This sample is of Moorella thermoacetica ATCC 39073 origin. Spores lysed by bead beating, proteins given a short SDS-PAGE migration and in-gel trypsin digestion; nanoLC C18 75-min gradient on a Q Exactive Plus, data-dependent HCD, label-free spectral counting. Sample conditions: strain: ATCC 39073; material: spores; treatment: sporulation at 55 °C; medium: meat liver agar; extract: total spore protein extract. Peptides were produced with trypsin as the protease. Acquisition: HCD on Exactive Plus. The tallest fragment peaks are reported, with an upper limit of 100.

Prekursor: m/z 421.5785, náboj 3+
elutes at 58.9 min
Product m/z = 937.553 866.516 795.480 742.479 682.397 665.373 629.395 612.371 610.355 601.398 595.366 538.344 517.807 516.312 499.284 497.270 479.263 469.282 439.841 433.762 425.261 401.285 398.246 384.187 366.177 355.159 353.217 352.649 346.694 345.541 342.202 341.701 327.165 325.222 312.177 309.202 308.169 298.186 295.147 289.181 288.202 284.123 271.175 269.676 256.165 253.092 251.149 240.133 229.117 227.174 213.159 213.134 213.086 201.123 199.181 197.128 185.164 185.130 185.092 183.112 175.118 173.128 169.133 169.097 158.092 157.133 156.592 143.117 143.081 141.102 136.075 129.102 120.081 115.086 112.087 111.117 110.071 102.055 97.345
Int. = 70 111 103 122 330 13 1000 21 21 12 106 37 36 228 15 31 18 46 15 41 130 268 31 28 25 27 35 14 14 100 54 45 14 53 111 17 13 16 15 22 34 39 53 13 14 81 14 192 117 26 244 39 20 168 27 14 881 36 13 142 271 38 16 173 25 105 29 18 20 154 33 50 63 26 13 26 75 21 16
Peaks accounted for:
mz,ion
175.118,y1
312.177,y2
156.592,y2^2
425.261,y3
213.134,y3^2
538.344,y4
269.676,y4^2
595.366,y5
298.186,y5^2
682.397,y6
341.701,y6^2
795.480,y7
398.246,y7^2
866.516,y8
433.762,y8^2
937.553,y9
469.282,y9^2
517.807,y10^2
345.541,y10^3
229.117,b2
158.092,y1-NH3
295.147,y2-NH3
665.373,y6-NH3
201.123,a2
240.133,int(PAA)
256.165,int(AAI)
284.123,int(DPA)
353.217,int(PAAI)
355.159,int(DPAA)
497.270,int(PAAISG)
110.071,immonium H
112.087,immonium R-NH3
Leading candidate: LDPAAISGLLHR
Confidence: 0.99
Close rivals: none found
Calculated mass: 1261.7143 Da
Precursor mass error: -0.5 ppm
Explained intensity: 36%
Bonds covered: 10 of 11
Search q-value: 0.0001
Precursor neutral mass: 1261.714 Da
Residues whose order the peaks leave open: L1-D2